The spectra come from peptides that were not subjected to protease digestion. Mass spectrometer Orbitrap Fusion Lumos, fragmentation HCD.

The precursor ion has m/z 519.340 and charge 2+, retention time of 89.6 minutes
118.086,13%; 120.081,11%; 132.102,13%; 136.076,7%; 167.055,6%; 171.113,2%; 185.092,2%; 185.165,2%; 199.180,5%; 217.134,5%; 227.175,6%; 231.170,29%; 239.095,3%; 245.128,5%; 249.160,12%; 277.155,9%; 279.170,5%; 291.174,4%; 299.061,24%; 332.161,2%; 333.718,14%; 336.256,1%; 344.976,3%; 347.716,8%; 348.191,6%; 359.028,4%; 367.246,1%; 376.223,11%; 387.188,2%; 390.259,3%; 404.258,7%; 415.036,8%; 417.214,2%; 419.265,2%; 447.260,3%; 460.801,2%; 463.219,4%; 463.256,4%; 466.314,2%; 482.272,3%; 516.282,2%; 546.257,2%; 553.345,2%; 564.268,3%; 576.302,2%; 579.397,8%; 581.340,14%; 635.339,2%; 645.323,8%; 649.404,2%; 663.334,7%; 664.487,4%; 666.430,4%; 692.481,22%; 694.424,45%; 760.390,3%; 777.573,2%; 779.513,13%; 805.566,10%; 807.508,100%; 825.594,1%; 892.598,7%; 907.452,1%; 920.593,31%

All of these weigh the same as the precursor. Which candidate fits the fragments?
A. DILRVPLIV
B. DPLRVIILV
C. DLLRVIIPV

Choice B, DPLRVIILV. b and y ions matched to peaks: 8 for A, 12 for B and 3 for C.

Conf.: 0.98
Matched peaks: 807.508 b7; 694.424 b6; 920.593 b8; 231.170 y2; 692.481 int PLRVII; 581.340 b5; 118.086 y1; 779.513 a7; 579.397 int PLRVI; 347.716 b6++; 404.258 b7++; 892.598 a8; 227.175 int II; 199.180 int II-CO; 666.430 a6; 291.174 b5++; 482.272 b4; 185.092 a2; 553.345 a5; 460.801 b8++; 466.314 int PLRV; 367.246 int PLR; 825.594 y7